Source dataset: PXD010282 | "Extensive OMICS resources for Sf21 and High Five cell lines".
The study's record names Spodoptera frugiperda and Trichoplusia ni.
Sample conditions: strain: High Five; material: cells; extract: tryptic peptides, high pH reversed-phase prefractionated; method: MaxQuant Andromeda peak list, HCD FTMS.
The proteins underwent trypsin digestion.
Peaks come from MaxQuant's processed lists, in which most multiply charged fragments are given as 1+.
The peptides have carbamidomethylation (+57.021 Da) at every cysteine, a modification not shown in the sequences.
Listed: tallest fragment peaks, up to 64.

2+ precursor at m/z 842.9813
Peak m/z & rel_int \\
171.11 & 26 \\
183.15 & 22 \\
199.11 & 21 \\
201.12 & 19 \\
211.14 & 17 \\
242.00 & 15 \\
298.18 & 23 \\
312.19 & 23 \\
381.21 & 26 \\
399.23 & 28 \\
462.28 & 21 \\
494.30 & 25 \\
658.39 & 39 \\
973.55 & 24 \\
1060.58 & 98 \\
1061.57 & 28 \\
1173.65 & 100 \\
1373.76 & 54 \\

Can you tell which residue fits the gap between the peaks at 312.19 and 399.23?
A difference of 87.04 is observed; it matches serine (S), residue mass 87.03.

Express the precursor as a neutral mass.
M = (m/z − 1.00728) × 2 = 1683.948 Da.

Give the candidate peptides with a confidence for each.
TPLSLISEVSPVALMK (99%)

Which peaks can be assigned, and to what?
171.11 (a(2)); 183.15 (internal PL-28); 199.11 (b(2)); 201.12 (internal LS); 211.14 (internal PL); 298.18 (internal PLS); 312.19 (b(3)); 381.21 (b(4)-18); 399.23 (b(4)); 462.28 (y(4)); 494.30 (b(5)-18); 658.39 (y(6)); 973.55 (y(9)); 1060.58 (y(10)); 1173.65 (y(11)); 1373.76 (y(13))

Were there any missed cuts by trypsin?
No, none.

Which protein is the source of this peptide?
Xaa-Pro aminopeptidase ApepP isoform X1 (LOC113508972, A0A7E5X445, Trichoplusia ni), residues 352 to 367.

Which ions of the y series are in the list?
y4, y6, y9, y10, y11 and y13.